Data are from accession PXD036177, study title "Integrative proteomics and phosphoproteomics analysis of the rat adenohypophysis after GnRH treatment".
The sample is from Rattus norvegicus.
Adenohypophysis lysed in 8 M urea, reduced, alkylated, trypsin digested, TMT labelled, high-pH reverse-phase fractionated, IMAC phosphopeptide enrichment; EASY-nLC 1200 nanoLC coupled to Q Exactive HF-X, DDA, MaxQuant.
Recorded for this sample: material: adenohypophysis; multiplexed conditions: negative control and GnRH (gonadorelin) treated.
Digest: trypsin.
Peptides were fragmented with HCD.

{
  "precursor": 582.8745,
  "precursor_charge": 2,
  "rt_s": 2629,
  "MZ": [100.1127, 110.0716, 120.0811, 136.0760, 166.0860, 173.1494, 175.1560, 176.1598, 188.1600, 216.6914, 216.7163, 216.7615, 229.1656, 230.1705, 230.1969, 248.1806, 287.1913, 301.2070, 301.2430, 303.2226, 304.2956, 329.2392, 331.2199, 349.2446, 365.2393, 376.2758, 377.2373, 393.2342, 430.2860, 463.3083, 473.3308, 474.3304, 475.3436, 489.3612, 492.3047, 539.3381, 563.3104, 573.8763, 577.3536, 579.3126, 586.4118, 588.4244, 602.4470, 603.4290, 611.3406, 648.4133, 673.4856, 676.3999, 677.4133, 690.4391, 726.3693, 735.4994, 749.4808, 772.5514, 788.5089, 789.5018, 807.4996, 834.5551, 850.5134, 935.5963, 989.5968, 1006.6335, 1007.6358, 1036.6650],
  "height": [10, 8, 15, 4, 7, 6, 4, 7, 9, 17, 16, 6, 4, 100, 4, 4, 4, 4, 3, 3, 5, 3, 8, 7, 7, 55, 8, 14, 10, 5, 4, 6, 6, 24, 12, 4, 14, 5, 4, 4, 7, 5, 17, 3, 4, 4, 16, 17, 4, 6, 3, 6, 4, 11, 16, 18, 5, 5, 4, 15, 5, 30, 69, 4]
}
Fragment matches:
y1 376.28
y2 489.36
y3 602.45
b4 563.31
b5 676.40
precursor-H2O 2+ 573.88
immonium H 110.07
cleaved tag 230.17
Leading candidate: [Acetyl]-RNHLIIK[TMT6plex] - 90%
Mods: acetylation on the N-terminus and a TMT 6/10/11-plex tag on K7 | Elemental formula: C50[13C]4H94N15[15N]O12 | Theoretical neutral mass: 1163.7342 Da | Mass error: +0.2 ppm | Share of listed intensity explained: 33% | Bond coverage: 3 of 6 | Species: Rattus norvegicus